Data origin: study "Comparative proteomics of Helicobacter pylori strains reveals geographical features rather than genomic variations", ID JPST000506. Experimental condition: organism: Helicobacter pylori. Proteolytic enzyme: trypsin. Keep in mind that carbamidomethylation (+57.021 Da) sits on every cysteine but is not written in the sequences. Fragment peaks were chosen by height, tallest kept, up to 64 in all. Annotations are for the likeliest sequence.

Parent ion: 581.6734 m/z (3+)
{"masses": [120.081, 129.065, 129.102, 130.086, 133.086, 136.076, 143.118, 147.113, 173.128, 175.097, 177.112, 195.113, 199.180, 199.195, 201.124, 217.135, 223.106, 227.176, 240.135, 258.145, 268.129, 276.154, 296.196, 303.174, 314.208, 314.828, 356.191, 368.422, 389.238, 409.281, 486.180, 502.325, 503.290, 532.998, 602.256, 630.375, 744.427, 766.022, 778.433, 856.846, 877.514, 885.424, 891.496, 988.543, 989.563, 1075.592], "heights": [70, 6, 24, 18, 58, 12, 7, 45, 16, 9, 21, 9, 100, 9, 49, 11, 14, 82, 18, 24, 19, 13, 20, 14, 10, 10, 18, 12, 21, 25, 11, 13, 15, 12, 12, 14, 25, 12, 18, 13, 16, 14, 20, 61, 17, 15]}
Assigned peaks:
- y1 +K, 147.113
- y2 +E, 276.154
- y3 +I, 389.238
- y4 +L, 502.325
- y5 +Q, 630.375
- y6 +N, 744.427
- y7 +F, 891.496
- y8 +P, 988.543
- y9 +S, 1075.592
- b2 +IL, 227.176
- y1-H2O, 129.102
- y1-NH3, 130.086
- y2-H2O, 258.145
- b4-H2O, 409.281
- a2, 199.180
- int(LS-CO), 173.128
- int(LS), 201.124
- int(LLS-H2O), 296.196
- int(LLS), 314.208
- int(NQL), 356.191
- Imm-F, 120.081
Likeliest peptide: ILLSLQSPFNQLIEK
Confidence: 0.98
Lower-ranked matches: -
Modifications: none
Chemical formula: C81H135N19O23
Theoretical neutral mass: 1741.9978 Da
Backbone bonds with an ion: 10 of 14
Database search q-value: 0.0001
Neutral mass: 1741.998 Da
Order not fixed by the main ion series: L3-Q6